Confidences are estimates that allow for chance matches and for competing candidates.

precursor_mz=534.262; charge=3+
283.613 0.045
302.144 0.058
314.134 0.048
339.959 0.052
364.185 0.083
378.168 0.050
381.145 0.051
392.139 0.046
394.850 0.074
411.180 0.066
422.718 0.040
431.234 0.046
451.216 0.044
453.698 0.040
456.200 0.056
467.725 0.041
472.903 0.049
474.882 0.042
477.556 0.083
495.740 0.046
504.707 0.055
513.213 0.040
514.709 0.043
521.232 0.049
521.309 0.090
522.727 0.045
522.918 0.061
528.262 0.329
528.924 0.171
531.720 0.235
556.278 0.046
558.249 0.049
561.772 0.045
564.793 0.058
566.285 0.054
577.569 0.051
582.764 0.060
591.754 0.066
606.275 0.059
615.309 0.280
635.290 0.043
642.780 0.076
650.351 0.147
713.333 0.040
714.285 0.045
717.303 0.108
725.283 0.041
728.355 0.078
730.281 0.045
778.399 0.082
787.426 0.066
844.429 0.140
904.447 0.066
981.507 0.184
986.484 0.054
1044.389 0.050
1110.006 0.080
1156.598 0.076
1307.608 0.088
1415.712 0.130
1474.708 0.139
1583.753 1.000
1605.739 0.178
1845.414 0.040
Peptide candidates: {"QGWTFHGHEFLGGK": "99%"}
Modified residues: none
Intensity explained: 26%
Bonds covered: 7 of 13
Order not fixed by the main ion series: Q1-G2, G7-H8, F10-K14
Peak identities: 422.72 y8²⁺, 521.31 y5, 528.26 parent-H2O³⁺, 556.28 y10-NH3²⁺, 564.79 y10²⁺, 615.31 y11²⁺, 650.35 y6, 728.36 y13-NH3²⁺, 844.43 y8, 981.51 y9, 1415.71 y12

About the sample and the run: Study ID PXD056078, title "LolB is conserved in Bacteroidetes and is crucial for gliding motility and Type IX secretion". Sample organism: Flavobacterium johnsoniae. Digestion of the proteins employed trypsin. Mass spectrometer used: timsTOF Pro.